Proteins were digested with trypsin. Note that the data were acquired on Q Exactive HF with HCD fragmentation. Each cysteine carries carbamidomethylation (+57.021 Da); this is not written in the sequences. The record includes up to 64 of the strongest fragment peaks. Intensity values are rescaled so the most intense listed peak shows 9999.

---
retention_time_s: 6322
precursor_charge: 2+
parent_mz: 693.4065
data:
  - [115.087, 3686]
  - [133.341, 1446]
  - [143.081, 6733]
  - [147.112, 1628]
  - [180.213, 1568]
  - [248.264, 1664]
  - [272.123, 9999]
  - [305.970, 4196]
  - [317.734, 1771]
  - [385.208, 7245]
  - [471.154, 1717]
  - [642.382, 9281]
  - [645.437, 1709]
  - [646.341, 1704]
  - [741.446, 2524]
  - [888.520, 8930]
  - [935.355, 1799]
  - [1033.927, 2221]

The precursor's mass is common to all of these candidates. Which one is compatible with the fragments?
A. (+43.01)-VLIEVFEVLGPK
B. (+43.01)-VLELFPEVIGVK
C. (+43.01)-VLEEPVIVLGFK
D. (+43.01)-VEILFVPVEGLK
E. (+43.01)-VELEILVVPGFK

(+43.01)-VEILFVPVEGLK (D). In terms of matched b and y ions, the counts are 4 for A, 5 for B, 3 for C, 7 for D and 4 for E.

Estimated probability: 85%
Matched peaks: {"147.112": "y1", "642.382": "y6", "741.446": "y7", "888.520": "y8", "143.081": "b1", "272.123": "b2", "385.208": "b3", "115.087": "a1"}